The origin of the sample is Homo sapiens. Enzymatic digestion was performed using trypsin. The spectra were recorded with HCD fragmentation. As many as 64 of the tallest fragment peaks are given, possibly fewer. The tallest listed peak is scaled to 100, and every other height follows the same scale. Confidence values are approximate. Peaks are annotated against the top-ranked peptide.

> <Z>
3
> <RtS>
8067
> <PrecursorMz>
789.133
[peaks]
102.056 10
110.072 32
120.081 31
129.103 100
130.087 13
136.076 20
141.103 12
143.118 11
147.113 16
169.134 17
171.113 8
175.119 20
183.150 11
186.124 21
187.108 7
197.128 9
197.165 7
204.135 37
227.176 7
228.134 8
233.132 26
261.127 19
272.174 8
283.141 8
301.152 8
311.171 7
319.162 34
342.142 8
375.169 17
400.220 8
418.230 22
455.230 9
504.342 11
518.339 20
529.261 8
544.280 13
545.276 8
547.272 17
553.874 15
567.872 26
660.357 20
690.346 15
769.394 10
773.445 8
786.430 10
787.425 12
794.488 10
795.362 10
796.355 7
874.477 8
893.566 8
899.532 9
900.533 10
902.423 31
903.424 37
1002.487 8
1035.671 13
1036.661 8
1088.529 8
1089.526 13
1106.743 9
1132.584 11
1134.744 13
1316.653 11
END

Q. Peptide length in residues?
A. A total of 22 residues.

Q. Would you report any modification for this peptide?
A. Yes, the following: deamidation on N20.

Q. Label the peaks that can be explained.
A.
147.113 y1
204.135 y2
319.162 y3
418.230 y4
547.272 y5
660.357 y6
773.445 y7
1132.584 y11
1035.671 b9
518.339 b9++
1134.744 b10
567.872 b10++
129.103 y1-H2O
130.087 y1-NH3
186.124 y2-H2O
187.108 y2-NH3
301.152 y3-H2O
400.220 y4-H2O
529.261 y5-H2O
1106.743 a10
102.056 E immonium

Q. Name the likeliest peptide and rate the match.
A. KIKDRLPLAVVGSNTIIEVN[+0.9840]GK
P(correct): 99%
Other contenders: none

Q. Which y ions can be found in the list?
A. y1, y2, y3, y4, y5, y6, y7 and y11.